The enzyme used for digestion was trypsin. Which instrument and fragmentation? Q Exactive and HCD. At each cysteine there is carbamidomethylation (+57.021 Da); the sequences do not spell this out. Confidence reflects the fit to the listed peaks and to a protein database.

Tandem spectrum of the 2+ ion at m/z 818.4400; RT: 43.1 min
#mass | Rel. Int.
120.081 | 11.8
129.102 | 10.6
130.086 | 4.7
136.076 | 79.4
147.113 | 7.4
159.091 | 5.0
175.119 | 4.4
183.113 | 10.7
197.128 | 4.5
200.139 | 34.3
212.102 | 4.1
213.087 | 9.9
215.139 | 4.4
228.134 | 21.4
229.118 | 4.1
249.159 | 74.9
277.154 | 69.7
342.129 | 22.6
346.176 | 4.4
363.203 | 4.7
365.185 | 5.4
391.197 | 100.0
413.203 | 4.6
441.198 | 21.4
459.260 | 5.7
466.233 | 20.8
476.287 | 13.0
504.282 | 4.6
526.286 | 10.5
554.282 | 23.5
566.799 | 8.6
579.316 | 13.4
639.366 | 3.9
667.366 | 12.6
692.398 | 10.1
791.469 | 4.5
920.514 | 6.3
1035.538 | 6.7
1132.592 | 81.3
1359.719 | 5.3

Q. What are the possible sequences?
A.
- YLNIPDEVLITSMK (prob. 0.99)

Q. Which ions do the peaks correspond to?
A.
391.20  b_3
1132.59  y_10
136.08  Imm-Y
249.16  a_2
277.15  b_2
200.14  internal-LN-CO
554.28  internal-PDEVL
342.13  internal-PDE
441.20  internal-PDEV
228.13  internal-LN
466.23  y_4
579.32  y_5
476.29  a_4
667.37  internal-PDEVLI
129.10  y_1-H2O
692.40  y_6
213.09  internal-PD
566.80  y_10++
147.11  y_1
1035.54  y_9
920.51  y_8
365.19  y_3
1359.72  y_12
130.09  y_1-NH3
363.20  a_3
504.28  b_4
791.47  y_7
197.13  internal-IT-H2O
215.14  internal-IT
229.12  internal-EV

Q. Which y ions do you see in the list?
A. y1, y3, y4, y5, y6, y7, y8, y9, y10 and y12.

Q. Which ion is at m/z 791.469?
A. It is y_7 at m/z 791.469: the last 7 residues (VLITSMK), charge 1+.

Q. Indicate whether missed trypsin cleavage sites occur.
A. Zero.